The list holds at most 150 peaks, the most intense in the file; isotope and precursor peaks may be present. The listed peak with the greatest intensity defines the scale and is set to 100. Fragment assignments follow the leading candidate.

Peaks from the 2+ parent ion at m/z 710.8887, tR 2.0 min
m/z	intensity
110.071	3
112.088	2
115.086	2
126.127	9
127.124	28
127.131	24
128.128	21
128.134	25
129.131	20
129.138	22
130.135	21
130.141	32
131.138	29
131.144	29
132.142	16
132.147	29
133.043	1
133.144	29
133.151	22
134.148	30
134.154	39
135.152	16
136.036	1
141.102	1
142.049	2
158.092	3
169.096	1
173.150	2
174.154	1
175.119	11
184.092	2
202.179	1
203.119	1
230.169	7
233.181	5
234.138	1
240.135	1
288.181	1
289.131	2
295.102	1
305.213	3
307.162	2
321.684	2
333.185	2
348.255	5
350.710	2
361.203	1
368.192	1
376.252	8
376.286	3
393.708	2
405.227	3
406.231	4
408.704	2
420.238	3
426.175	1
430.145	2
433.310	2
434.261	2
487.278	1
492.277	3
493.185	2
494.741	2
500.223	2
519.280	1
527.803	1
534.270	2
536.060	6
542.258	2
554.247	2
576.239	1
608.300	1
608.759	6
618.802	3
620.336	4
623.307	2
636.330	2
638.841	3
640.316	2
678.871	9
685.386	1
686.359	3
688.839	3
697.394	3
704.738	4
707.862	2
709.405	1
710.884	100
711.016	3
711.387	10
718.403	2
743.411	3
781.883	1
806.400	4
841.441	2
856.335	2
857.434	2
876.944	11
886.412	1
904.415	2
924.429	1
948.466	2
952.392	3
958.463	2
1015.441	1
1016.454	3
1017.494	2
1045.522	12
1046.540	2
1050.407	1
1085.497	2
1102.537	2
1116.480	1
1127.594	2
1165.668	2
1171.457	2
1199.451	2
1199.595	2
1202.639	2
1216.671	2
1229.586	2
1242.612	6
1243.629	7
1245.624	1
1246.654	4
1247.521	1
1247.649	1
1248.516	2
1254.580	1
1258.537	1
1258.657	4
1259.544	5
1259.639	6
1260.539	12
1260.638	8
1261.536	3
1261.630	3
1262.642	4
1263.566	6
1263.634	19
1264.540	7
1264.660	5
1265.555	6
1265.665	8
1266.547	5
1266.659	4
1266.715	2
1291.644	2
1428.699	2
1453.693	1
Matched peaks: 710.884 [parent^2+], 134.154 [tag reporter], 130.141 [tag reporter], 134.148 [tag reporter], 131.138 [tag reporter], 133.144 [tag reporter], 131.144 [tag reporter], 132.147 [tag reporter], 127.124 [tag reporter], 128.134 [tag reporter], 127.131 [tag reporter], 133.151 [tag reporter], 129.138 [tag reporter], 130.135 [tag reporter], 128.128 [tag reporter], 129.131 [tag reporter], 135.152 [tag reporter], 132.142 [tag reporter], 1045.522 [y(11)], 175.119 [y(1)], 711.387 [parent^2+ 13C], 126.127 [tag reporter], 376.252 [b(1)], 348.255 [a(1)], 1246.654 [b(11)], 620.336 [y(6)], 806.400 [y(8)], 305.213 [tag ion], 158.092 [y(1)-17], 333.185 [y(3)], 1127.594 [b(10)-18], 948.466 [y(10)], 112.088 [R-17 immonium], 1247.649 [b(11) 13C]
Likeliest peptide: [+304.2071]-APAAGESLSGTR
Chance of being right: 99%
Modified residues: a TMTpro tag on the N-terminus
Elemental formula: C53[13C]7H102N16[15N]2O21
Calculated monoisotopic mass: 1419.7642 Da
Explained intensity: 65%
Cleavages seen: 6 of 11
Protein's organism: Homo sapiens
Observed mass: 1419.763 Da

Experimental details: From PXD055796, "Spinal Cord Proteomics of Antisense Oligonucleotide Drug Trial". Species sampled: Homo sapiens. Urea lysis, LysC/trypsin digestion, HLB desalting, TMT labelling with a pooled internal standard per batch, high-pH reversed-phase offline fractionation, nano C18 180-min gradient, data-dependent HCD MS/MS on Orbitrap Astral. Recorded for this sample: run type: fraction series; material: spinal cord tissue; extract: high-pH reversed-phase peptide fraction; fraction: 57. Digestion: trypsin. Instrument and fragmentation method: Orbitrap Astral, HCD.